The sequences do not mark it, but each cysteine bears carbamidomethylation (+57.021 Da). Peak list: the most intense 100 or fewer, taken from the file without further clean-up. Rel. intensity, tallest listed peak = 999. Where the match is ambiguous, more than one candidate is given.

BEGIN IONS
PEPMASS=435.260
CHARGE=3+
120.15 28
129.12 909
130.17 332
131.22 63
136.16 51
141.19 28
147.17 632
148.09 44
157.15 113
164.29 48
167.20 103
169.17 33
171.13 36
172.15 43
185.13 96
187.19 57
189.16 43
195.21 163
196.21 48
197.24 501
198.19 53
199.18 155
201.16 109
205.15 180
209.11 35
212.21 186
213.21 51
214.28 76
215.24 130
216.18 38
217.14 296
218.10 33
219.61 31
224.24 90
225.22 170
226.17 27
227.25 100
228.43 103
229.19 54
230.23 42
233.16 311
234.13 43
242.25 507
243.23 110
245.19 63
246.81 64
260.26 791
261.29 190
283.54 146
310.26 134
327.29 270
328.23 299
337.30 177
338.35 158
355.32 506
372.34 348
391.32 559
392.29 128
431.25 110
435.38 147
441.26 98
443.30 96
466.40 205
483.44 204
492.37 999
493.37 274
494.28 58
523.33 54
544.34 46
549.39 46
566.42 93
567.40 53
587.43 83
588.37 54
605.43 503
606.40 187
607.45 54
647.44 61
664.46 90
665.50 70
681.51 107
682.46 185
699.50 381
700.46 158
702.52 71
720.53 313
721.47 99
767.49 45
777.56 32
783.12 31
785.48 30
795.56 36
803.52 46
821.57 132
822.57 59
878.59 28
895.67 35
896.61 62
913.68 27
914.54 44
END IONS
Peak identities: y1 (147.17) | y2 (260.26) | y3 (391.32) | y4 (492.37) | y5 (605.43) | y6 (720.53) | y7 (821.57) | b3 (355.32) | b4 (483.44) | b6 (699.50) | b8 (913.68) | y1-H2O (129.12) | y5-H2O (587.43) | y7-H2O (803.52) | b2-H2O (224.24) | b2-NH3 (225.22) | b3-H2O (337.30) | b5-H2O (566.42) | b6-H2O (681.51) | b7-NH3 (795.56) | b8-NH3 (896.61) | a2 (214.28) | a3 (327.29) | b2 or y2-H2O (242.25) | b4-NH3 or y8-H2O^2+ (466.40) | y3 13C (392.29) | y4 13C (493.37) | y5 13C (606.40) | b6 13C (700.46) | y6 13C (721.47) | y7 13C (822.57)
Suggested sequence: KIIQTDLTMLK
Est. probability: 99%
Modifications: none; Chemical formula: C58H106N14O17S; Explained intensity: 56%; Backbone bonds with an ion: 8 of 10; Protein: Serine/threonine-protein kinase tousled-like 1 (TLK1, Q9UKI8); Position in protein: 210-220; Organism: Homo sapiens

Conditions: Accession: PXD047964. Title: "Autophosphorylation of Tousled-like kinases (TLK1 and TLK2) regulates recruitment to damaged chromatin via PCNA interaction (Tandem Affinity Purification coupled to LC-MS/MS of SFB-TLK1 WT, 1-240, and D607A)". Organism of origin: Homo sapiens. Recorded for this sample: strain: HEK293T; material: cells; treatment: tandem affinity purification with SFB-TLK1 bait; extract: streptavidin and S-protein affinity purified complexes. Protein cleavage by trypsin. Instrument used: Orbitrap Fusion Lumos. Fragment masses are of low resolution, good to about 0.5 m/z.